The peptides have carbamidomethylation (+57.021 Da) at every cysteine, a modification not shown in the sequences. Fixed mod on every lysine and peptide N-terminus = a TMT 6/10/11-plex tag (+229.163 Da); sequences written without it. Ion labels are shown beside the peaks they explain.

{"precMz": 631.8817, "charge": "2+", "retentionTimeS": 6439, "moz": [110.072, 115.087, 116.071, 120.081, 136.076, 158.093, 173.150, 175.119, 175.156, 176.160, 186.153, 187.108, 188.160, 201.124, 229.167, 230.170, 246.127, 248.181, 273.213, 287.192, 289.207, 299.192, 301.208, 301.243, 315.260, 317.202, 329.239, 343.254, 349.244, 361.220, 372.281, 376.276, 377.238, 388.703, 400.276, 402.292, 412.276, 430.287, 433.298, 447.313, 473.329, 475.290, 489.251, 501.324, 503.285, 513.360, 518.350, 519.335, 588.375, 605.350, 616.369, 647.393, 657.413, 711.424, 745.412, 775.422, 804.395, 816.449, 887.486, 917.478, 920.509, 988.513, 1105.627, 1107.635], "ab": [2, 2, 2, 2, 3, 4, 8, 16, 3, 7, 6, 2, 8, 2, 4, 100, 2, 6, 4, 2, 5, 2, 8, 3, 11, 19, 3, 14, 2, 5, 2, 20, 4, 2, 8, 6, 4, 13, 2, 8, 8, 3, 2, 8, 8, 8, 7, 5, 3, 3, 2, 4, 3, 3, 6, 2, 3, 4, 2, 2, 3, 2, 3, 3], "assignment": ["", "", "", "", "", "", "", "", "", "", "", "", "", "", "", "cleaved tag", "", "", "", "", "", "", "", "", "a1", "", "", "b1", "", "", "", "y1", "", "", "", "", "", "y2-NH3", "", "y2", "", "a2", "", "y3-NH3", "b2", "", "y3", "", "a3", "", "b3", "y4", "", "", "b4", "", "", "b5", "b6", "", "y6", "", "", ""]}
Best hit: LCLEAAK
Confidence in the match: firm
Modified residues: only the fixed ones | Formula: C50[13C]8H101N11[15N]2O15S | Calculated monoisotopic mass: 1261.7470 Da | Source protein: DJ-1/PfpI domain-containing protein (EMIHUDRAFT_439085, R1EJ29) | Position in protein: 214-220 | Neutral mass: 1261.749 Da

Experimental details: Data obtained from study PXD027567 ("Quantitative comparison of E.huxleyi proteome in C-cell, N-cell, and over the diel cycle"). The sample under study is from Emiliania huxleyi. The digestion used trypsin. MS2 spectra: HCD, acquired on Q Exactive HF.